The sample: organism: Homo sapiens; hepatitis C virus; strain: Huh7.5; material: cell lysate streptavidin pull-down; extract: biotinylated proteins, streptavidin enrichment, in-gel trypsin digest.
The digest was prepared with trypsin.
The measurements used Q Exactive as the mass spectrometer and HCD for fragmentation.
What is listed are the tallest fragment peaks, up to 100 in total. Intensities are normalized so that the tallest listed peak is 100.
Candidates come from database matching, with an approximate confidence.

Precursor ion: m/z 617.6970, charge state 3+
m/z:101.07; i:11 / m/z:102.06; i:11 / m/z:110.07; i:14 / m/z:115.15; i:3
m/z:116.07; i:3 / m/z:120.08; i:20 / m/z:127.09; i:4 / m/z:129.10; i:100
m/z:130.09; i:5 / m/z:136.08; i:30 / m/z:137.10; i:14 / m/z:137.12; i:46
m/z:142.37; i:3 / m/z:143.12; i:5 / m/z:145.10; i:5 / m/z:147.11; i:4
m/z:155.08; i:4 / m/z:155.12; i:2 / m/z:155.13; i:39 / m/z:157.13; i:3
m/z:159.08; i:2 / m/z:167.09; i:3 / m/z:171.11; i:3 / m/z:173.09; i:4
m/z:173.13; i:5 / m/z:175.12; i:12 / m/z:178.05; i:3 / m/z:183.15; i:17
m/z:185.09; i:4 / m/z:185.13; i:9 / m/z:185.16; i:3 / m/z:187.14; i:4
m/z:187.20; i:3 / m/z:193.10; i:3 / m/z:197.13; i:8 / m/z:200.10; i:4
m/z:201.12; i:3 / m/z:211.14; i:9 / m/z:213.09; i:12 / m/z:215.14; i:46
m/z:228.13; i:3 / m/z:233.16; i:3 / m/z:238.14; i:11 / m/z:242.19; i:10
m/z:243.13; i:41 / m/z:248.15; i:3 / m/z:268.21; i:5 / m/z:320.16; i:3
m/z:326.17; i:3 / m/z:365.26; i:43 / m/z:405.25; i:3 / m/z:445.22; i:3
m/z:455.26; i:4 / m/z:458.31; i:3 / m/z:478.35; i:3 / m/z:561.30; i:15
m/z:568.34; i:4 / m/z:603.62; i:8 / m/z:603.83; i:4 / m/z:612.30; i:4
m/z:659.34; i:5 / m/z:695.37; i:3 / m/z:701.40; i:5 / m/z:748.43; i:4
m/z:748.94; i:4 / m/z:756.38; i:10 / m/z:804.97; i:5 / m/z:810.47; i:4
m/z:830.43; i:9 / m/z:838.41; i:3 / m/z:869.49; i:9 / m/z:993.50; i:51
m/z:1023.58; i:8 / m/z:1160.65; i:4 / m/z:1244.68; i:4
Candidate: IEIAQK[+8.0142]HPDIYAVPIK[+8.0142] [0.99]
PTMs: a heavy SILAC label on K6 and a heavy SILAC label on K16 | Chemical formula: C74[13C]12H139N17[15N]4O23 | Theoretical neutral mass: 1850.0637 Da | Intensity explained: 42% | Precursor neutral mass: 1850.069 Da | Order not fixed by the main ion series: A4-K6, P8-V13
Peak annotations: 101.07 (Q immonium); 102.06 (E immonium); 110.07 (H immonium); 136.08 (Y immonium); 137.12 (y1-H2O); 155.13 (y1); 215.14 (a2); 243.13 (b2); 268.21 (y2); 326.17 (int(PDI)); 365.26 (y3); 455.26 (y8-NH3^2+); 659.34 (int(PDIYAV)); 748.43 (y13^2+); 804.97 (y14^2+); 810.47 (b7-H2O); 869.49 (y15^2+); 1023.58 (y9); 1160.65 (y10)